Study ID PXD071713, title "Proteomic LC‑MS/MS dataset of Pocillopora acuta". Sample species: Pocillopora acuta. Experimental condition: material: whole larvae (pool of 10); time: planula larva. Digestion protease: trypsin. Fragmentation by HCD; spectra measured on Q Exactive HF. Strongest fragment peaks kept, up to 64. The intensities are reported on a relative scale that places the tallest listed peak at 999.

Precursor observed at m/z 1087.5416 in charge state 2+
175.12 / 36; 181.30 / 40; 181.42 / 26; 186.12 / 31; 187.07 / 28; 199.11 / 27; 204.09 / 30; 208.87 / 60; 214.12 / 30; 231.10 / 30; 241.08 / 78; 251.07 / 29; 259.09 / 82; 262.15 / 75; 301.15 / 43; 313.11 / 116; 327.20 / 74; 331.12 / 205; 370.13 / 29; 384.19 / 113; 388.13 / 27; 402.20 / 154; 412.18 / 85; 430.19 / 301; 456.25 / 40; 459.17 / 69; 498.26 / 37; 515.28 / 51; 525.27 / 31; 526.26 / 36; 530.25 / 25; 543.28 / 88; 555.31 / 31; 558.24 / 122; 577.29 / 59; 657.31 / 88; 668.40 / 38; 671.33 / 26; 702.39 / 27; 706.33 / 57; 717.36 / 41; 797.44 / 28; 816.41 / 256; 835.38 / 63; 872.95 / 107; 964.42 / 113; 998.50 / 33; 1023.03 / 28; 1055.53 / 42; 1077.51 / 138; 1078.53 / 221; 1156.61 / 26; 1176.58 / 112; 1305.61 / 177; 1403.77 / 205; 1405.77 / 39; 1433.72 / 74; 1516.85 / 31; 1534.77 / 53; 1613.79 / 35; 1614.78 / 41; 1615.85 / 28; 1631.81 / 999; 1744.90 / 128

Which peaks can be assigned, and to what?
175.12 (y1+); 262.15 (y2+); 577.29 (y5+); 706.33 (y6+); 835.38 (y7+); 964.42 (y8+); 1077.51 (y9+); 1176.58 (y10+); 1305.61 (y11+); 1433.72 (y12+); 717.36 (y12++); 1534.77 (y13+); 1631.81 (y14+); 816.41 (y14++); 1744.90 (y15+); 872.95 (y15++); 1023.03 (y18++); 331.12 (b3+); 430.19 (b4+); 543.28 (b5+); 530.25 (y9-H2O++); 1613.79 (y14-H2O+); 1614.78 (y14-NH3+); 313.11 (b3-H2O+); 412.18 (b4-H2O+); 525.27 (b5-H2O+); 526.26 (b5-NH3+); 402.20 (a4+); 515.28 (a5+); 1078.53 (p-H2O++); 186.12 (int NV-CO); 199.11 (int PT); 214.12 (int NV); 231.10 (int EE-CO); 241.08 (int EE-H2O); 259.09 (int EE); 301.15 (int SNV); 327.20 (int NVL); 370.13 (int EEE-H2O); 388.13 (int EEE); 456.25 (int PTKE); 555.31 (int PTKEV); 668.40 (int PTKEVI)

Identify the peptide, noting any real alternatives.
ESNVLPTKEVIEEESVESR (0.99)

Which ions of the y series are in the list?
y1, y2, y5, y6, y7, y8, y9, y10, y11, y12, y13, y14, y15 and y18.

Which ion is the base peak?
That peak, m/z 1631.81, is y14+: the last 14 residues (PTKEVIEEESVESR), charge 1+.

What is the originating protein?
Thypedin (PMEA_00033909, A0AAU9XYD0, Pocillopora meandrina), residues 144 to 162.